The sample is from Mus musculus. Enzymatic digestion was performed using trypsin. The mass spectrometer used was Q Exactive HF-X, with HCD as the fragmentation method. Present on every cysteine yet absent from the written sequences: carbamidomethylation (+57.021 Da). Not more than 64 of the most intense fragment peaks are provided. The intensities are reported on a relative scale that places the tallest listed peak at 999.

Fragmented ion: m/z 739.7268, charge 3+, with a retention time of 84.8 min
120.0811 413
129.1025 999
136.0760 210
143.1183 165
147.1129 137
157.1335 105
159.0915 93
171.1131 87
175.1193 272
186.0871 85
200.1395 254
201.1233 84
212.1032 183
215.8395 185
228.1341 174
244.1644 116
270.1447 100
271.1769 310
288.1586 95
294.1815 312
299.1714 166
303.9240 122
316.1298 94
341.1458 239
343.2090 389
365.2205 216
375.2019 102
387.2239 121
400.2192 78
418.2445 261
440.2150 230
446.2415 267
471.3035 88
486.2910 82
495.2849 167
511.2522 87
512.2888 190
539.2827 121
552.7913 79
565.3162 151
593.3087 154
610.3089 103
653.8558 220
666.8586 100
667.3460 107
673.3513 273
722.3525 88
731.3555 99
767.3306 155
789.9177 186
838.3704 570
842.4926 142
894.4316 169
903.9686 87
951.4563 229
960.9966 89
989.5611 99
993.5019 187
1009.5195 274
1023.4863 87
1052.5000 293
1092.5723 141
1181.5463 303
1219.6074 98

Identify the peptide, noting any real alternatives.
1) AKPNEVVFLDDFGSNLKPAR, 0.99

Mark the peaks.
120.0811: imm. F, 175.1193: y1, 200.1395: b2, 341.1458: internal PNE, 343.2090: y3, 440.2150: internal PNEV, 471.3035: y4, 495.2849: y9++, 539.2827: internal PNEVV, 552.7913: y10++, 610.3089: y11++, 666.8586: y12++, 673.3513: y18+++, 789.9177: y14++, 842.4926: y8, 903.9686: y16++, 960.9966: y17++, 989.5611: y9, 1009.5195: y18++, 1219.6074: y11
Likely interfering peptide: SSLVVVGQEYLER/2 at m/z 739.90, with 387.2239: b4, 486.2910: b5, 894.4316: y7, 993.5019: y8, 1092.5723: y9